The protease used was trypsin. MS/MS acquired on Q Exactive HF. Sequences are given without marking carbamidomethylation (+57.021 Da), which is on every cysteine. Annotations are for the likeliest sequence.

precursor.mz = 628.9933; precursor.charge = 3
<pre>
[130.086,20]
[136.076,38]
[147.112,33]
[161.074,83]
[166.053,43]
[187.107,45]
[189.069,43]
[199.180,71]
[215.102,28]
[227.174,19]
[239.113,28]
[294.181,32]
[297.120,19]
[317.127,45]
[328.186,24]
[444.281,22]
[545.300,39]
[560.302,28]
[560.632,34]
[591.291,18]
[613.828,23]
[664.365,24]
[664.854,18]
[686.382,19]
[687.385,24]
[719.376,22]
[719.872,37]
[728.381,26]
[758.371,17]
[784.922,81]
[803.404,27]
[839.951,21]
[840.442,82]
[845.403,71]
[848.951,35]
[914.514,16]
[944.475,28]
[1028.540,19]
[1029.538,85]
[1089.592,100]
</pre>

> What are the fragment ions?
y1-NH3 130.086; y1 147.112; a2 161.074; internal VD-CO 187.107; b2 189.069; internal VD 215.102; internal TH 239.113; y2 294.181; b3 317.127; y9++ 545.300; y10++ 613.828; y12-H2O++ 719.376; y12-NH3++ 719.872; y12++ 728.381; y13++ 784.922; y14-H2O++ 839.951; y14-NH3++ 840.442; y14++ 848.951; y9 1089.592

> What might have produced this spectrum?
{"GMQLQTHPNVDKELFK": "99%"}

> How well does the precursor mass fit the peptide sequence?
Against the calculated m/z of 628.9927, the error is +0.9 ppm.

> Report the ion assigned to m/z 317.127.
mz=317.127; ion=b3; description=the first 3 residues (GMQ), charge 1+